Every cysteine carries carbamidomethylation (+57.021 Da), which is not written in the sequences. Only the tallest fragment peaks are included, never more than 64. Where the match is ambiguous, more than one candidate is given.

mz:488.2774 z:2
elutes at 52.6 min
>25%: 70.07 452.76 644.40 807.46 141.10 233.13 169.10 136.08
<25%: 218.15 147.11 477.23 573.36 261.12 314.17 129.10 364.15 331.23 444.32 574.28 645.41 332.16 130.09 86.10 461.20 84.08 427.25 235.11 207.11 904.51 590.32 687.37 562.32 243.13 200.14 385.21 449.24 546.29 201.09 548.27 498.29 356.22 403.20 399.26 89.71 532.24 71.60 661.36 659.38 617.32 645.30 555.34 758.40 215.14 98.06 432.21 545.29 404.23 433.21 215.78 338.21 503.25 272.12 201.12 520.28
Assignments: 70.07 (imm P), 84.08 (imm K-NH3), 86.10 (imm L/I), 129.10 (y(1)-H2O), 130.09 (y(1)-NH3), 136.08 (imm Y), 141.10 (a(2)), 147.11 (y(1)), 169.10 (b(2)), 200.14 (y(2)-H2O), 201.09 (int. AE), 201.12 (y(2)-NH3), 207.11 (int. YA-CO), 215.14 (int. EL-CO), 218.15 (y(2)), 233.13 (int. PY-CO), 235.11 (int. YA), 243.13 (int. EL), 261.12 (int. PY), 314.17 (int. AEL), 331.23 (y(3)), 332.16 (b(3)), 338.21 (int. ELI-H2O), 356.22 (int. ELI), 364.15 (int. YAE), 403.20 (b(4)), 404.23 (y(7) 2+), 427.25 (int. AELI), 444.32 (y(4)), 452.76 (y(8) 2+), 461.20 (int. PYAE), 477.23 (int. YAEL), 532.24 (b(5)), 555.34 (y(5)-H2O), 573.36 (y(5)), 574.28 (int. PYAEL), 644.40 (y(6)), 687.37 (int. PYAELI), 758.40 (b(7)), 807.46 (y(7)), 904.51 (y(8))
Interpretation: APYAELIAK
Probability correct: 99%
Calculated mass: 974.5437 Da | Bond coverage: 8 of 8 | Protein: Type IV secretion system putative lipoprotein virB7 (PBR_0329, D8DXY0) | Position in protein: 331-339 | Measured neutral mass: 974.540 Da

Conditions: The sample was prepared from Segatella baroniae B14. Recorded for this sample: strain: B14; material: cells; medium: M2-B. The peptides come from proteins digested with trypsin. The instrument was Q Exactive HF, and the fragmentation method was HCD.